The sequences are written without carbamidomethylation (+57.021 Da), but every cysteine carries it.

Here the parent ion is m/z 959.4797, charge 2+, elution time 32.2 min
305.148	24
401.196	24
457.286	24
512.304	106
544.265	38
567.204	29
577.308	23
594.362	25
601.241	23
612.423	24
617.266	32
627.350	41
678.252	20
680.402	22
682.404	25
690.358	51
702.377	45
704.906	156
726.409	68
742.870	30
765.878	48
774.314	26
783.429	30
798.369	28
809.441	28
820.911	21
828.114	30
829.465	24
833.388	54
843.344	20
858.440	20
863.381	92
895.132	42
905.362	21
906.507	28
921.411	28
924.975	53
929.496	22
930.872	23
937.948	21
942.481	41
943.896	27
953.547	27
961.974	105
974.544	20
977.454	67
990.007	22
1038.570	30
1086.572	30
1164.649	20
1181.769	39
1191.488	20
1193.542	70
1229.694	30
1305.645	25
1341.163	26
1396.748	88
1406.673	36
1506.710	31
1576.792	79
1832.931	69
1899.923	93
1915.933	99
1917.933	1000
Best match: LLDAVDVTDIGGDSDTGVR - 0.60
Observed mass: 1916.945 Da
Fragment matches:
- precursor, 1917.93
- b5, 512.30
- y9, 863.38
- b7, 726.41
- b9, 942.48
- b8-H2O, 809.44

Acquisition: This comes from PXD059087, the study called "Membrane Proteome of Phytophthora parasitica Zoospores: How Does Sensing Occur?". Organism of origin: Phytophthora nicotianae. Conditions of this sample: material: zoospore flagella membrane fraction; time: zoospore stage; medium: V8 liquid medium, then 2% water agar for 7 days, zoospores released in water; extract: membrane-enriched (Mem-PER), SDS-PAGE gel band in-gel tryptic digest. Peptides were generated by digestion with trypsin. The peptides were measured on timsTOF Pro.